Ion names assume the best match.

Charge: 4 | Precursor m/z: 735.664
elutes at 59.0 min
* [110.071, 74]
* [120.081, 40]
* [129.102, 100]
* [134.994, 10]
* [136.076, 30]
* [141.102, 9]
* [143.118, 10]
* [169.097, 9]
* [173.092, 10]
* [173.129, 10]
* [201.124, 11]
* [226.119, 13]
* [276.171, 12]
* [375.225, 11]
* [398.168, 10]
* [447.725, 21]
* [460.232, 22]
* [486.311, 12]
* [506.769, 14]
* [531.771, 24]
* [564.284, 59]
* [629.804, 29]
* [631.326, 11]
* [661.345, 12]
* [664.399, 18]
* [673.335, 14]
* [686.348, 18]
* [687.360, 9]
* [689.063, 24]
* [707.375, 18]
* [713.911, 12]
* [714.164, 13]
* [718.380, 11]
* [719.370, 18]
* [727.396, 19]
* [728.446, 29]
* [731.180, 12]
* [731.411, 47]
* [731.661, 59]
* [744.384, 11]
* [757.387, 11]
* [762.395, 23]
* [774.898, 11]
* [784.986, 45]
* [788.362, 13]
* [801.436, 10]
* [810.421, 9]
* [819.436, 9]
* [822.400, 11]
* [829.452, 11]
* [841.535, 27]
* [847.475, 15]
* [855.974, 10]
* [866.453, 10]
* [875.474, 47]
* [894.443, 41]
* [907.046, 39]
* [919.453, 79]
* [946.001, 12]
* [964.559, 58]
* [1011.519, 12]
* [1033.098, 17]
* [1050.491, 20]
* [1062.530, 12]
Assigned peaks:
- y8++, 486.311
- y11++, 664.399
- y12++, 728.446
- y13++, 784.986
- y14++, 841.535
- y15++, 907.046
- y16++, 964.559
- y17++, 1033.098
- y17+++, 689.063
- b5, 661.345
- b6, 762.395
- b7, 875.474
- b8++, 506.769
- b9++, 564.284
- b10++, 629.804
- b11++, 686.348
- b6-H2O, 744.384
- prec-NH3++++, 731.411
- internal VT-CO, 173.129
- internal VT, 201.124
- imm. H, 110.071
- imm. Y, 136.076
- prec-NH3++++ iso1, 731.661
Peptide matches:
  RNQYVTLHDMILKNIEKIKRPRSS [90%]
Mods: none; Chemical formula: C128H219N41O36S; Calculated monoisotopic mass: 2938.6287 Da; Bond coverage: 10 of 23; Species: Homo sapiens; Measured neutral mass: 2938.627 Da; Order taken from the database: R1-V5, N14-E16, K17-S24

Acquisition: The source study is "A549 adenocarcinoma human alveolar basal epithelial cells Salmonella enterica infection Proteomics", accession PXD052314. The study covers Escherichia coli and Homo sapiens. Sample conditions: strain: A549; material: cells. Digestion: none; peptides measured without protease treatment. MS/MS on Orbitrap Exploris 480, fragmentation by HCD.